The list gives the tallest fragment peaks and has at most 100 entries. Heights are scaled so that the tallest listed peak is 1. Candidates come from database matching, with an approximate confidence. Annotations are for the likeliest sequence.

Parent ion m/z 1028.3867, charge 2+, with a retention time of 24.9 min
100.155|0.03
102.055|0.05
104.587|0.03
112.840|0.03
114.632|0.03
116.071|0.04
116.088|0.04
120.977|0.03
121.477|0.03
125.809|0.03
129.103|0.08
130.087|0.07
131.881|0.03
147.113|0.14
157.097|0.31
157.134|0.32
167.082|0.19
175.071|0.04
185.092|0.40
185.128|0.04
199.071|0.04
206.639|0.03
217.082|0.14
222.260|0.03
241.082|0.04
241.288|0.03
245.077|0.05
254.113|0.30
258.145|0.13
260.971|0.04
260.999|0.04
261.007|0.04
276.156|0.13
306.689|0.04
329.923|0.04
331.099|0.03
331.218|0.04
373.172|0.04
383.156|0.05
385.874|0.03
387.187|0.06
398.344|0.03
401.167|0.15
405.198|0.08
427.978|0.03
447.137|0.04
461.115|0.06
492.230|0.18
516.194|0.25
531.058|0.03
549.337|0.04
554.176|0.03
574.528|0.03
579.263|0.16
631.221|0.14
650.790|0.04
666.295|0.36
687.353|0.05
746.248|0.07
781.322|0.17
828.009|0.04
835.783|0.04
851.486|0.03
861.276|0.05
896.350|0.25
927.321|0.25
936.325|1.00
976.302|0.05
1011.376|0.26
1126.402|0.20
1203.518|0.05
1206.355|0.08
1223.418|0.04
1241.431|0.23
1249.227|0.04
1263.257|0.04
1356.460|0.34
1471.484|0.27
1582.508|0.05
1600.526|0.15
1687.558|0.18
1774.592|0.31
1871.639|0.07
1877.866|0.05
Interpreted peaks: E immonium = 102.055, y1-18 = 129.103, y1-17 = 130.087, y1 = 147.113, PS-28 internal = 157.097, a2 = 157.134, PS-18 internal = 167.082, SS internal = 175.071, PS internal = 185.092, b2 = 185.128, SE-18 internal = 199.071, SE internal = 217.082, ED internal = 245.077, y2-18 = 258.145, y2 = 276.156, y3-18 = 387.187, PSSE internal = 401.167, y3 = 405.198, SEDD internal = 447.137, DDDD internal = 461.115, y4 = 492.230, PSSED internal = 516.194, y5 = 579.263, PSSEDD internal = 631.221, y6 = 666.295, y7 = 781.322, y8 = 896.350, y17-18^2+ = 927.321, y17^2+ = 936.325, y9 = 1011.376, y10 = 1126.402, y11-18 = 1223.418, y11 = 1241.431, y12 = 1356.460, y13 = 1471.484, y14-18 = 1582.508, y14 = 1600.526, y15 = 1687.558, y16 = 1774.592, y17 = 1871.639
Ranked matches:
  ALPSSEDDDDDDDSSSEEK, probability 99%
Calculated mass: 2054.7560 Da
Precursor mass error: +1.4 ppm
Intensity explained: 79%
Protein match: Fibroblast growth factor receptor 1 (FGFR1, P11362)
Protein positions: 121-139
Species: Homo sapiens
Stretches of unproven order: A1-L2

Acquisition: Organism of origin: Homo sapiens. The sample: material: T lymphocyte nuclei; extract: TiO2 phosphopeptide enrichment; silac mix: resting vs IL-2 stimulated 5 min. Acquired with HCD fragmentation.